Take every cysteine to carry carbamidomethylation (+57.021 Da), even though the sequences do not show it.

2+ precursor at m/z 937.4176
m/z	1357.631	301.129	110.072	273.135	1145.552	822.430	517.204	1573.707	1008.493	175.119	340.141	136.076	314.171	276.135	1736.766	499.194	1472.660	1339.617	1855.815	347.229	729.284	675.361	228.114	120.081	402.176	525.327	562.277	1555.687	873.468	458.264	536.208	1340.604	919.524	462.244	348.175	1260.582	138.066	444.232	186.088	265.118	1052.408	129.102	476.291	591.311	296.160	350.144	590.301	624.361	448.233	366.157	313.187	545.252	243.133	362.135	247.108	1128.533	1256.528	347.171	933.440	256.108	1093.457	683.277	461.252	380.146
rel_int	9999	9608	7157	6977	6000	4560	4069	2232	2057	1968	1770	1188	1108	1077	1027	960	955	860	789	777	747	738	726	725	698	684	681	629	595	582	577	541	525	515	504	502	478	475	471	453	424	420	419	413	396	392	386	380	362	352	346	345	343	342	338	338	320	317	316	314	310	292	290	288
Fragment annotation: 175.119 y1+; 448.233 y3+; 562.277 y4+; 675.361 y5+; 822.430 y6+; 1008.493 y8+; 1145.552 y9+; 1260.582 y10+; 1357.631 y11+; 1472.660 y12+; 1573.707 y13+; 1736.766 y14+; 301.129 b2+; 402.176 b3+; 517.204 b4+; 729.284 b6+; 1052.408 b9+; 545.252 y4-NH3+; 1128.533 y9-NH3+; 1339.617 y11-H2O+; 1340.604 y11-NH3+; 1555.687 y13-H2O+; 499.194 b4-H2O+; 273.135 a2+; 247.108 int. YT-H2O; 265.118 int. YT; 350.144 int. PDH; 362.135 int. YTD-H2O; 380.146 int. YTD; 536.208 int. PDHAD; 683.277 int. PDHADF; 110.072 Imm-H; 120.081 Imm-F; 136.076 Imm-Y
Sequences that fit:
1) HYTDPDHADFLNCIR (confidence 99%)
Molecular formula: C81H116N24O26S
Monoisotopic mass: 1872.8213 Da
Share of listed intensity explained: 81%
Bond coverage: 12 of 14
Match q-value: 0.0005
Neutral mass: 1872.821 Da

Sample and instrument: The study covers Spodoptera frugiperda and Trichoplusia ni. Experimental condition: strain: Sf21; material: cells; extract: tryptic peptides, high pH reversed-phase prefractionated; method: MaxQuant Andromeda peak list, HCD FTMS. Enzyme used for proteolysis: trypsin. Note that fragments of known charge are reported as if singly charged.